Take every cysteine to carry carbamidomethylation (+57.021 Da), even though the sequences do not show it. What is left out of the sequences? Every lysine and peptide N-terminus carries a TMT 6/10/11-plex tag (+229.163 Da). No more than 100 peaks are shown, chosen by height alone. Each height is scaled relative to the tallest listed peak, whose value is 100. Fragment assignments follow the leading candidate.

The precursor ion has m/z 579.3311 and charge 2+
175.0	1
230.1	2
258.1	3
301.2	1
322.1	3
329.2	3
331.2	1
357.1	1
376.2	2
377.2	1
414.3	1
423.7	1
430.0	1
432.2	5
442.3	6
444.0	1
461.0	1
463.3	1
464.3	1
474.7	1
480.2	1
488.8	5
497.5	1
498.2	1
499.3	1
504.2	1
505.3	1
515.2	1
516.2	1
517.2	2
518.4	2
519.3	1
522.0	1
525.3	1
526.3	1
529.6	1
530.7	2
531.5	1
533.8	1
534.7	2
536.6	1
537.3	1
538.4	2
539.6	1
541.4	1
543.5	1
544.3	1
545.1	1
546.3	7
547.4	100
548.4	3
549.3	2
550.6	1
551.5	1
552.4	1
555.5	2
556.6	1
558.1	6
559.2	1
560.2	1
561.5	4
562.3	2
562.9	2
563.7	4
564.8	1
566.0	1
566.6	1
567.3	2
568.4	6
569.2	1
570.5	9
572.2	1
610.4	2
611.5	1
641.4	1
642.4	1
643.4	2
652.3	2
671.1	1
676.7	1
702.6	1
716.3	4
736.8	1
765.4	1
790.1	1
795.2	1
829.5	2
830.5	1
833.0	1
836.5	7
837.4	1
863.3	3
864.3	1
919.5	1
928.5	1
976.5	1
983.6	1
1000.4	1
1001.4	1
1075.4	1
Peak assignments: y2 +M[+15.9949]R = 322.1; y6 = 716.3; b1 +V = 329.2; b2 +I = 442.3; b4 +PA = 610.4; b6 +PE = 836.5; precursor-H2O++ = 570.5; b4 13C = 611.5; b6 13C = 837.4
Suggested sequence: VIPAPEM[+15.9949]R (prob. 0.90)
Modified residues: oxidation on M7
Formula: C48[13C]4H89N12[15N]O14S
Mass error: -0.1 ppm
Backbone bonds with an ion: 4 of 7
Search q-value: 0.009
Residues the ladder does not order: P3-A4, P5-E6, M7-R8

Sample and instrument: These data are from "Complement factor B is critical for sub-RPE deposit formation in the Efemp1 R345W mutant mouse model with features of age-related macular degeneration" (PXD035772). This sample is of Mus musculus origin. Digestion was done with trypsin. MS instrument: Orbitrap Fusion Lumos | fragmentation: CID. MS2 resolution: low (0.5 m/z tolerance).